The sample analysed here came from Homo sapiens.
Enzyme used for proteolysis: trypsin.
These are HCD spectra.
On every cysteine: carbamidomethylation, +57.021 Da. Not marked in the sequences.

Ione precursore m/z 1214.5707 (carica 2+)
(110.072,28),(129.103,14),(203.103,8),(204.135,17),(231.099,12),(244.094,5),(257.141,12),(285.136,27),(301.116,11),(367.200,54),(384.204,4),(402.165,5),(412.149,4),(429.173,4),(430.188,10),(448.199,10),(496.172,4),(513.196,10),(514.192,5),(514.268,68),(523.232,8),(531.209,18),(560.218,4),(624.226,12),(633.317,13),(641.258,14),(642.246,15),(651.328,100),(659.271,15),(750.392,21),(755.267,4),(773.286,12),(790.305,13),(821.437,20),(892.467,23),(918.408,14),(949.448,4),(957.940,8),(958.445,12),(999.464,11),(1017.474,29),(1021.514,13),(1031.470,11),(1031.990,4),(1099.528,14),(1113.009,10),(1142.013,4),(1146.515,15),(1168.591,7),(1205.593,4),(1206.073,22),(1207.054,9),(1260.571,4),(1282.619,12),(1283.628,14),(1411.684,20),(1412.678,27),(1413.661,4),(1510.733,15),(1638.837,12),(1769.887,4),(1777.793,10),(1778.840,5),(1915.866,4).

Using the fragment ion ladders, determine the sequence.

Neutral mass 2427.127 Da (precursor m/z 1214.5707, 2+).

The y-ion series, read from the C-terminus, with a start of 19.018 (water plus a proton):
y2 204.135: +185.117 = a gap that fits G + K (order open)
y3 367.200: +163.065 = Y
y4 514.268: +147.068 = F
y5 651.328: +137.060 = H
y6 750.392: +99.064 = V
y7 821.437: +71.045 = A
y8 892.467: +71.030 = A
y9 1021.514: +129.047 = E
y10 1168.591: +147.077 = F
y11 1282.619: +114.028 = N
y13 1510.733: +228.114 = a gap that fits D + L/I, or E + V (order open)
y14 1638.837: +128.104 = K
y15 1769.887: +131.050 = M
From the final y ion to the full peptide (MH+): 658.25 = a gap of unknown composition

Reading the b ions from the N-terminus, with a proton (1.007) as the start:
b2 231.099: +230.092 = a gap that fits E + T, or M + V (order open)
b4 402.165: +171.066 = a gap that fits G + N (order open)
b5 531.209: +129.044 = E
b6 659.271: +128.062 = Q
b7 790.305: +131.034 = M
b8 918.408: +128.103 = K
b9 1017.474: +99.066 = V
b10 1146.515: +129.041 = E
b11 1260.571: +114.056 = N

Putting the steps together: [230.092 Da][171.066 Da]EQMKVENFEAAVHFY[185.117 Da]. This is not a full sequence.

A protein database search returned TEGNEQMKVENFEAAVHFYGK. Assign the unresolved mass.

230.092 = TE (calculated 230.090)
171.066 = GN (calculated 171.064)
185.117 = GK (calculated 185.116)
Its calculated mass is 2427.117 Da, and the precursor gives 2427.127.

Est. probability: 99%
Assigned peaks:
* 651.328 = y5
* 514.268 = y4
* 367.200 = y3
* 1017.474 = b9
* 110.072 = Imm-H
* 1412.678 = y12 isotope
* 285.136 = int HF
* 892.467 = y8
* 1206.073 = precursor-NH3(2+)
* 750.392 = y6
* 821.437 = y7
* 1411.684 = y12
* 531.209 = b5
* 204.135 = y2
* 642.246 = b6-NH3
* 1510.733 = y13
* 1146.515 = b10
* 659.271 = b6
* 1099.528 = y19(2+)
* 129.103 = y1-H2O
* 641.258 = b6-H2O
* 1283.628 = y11 isotope
* 918.408 = b8
* 790.305 = b7
* 1021.514 = y9
* 958.445 = b17(2+) isotope
* 773.286 = b7-NH3
* 1282.619 = y11
* 231.099 = b2
* 257.141 = int HF-CO
* 1638.837 = y14
* 1031.470 = b18(2+)
* 301.116 = int EGN
* 999.464 = b9-H2O
* 513.196 = b5-H2O
* 448.199 = int HFY
* 1113.009 = b19(2+)
* 1777.793 = b16
* 957.940 = b17(2+)
* 203.103 = a2
* 1168.591 = y10
* 244.094 = int NE
* 402.165 = b4
* 1260.571 = b11
* 1769.887 = y15
* 384.204 = int VHF
* 429.173 = int GNEQ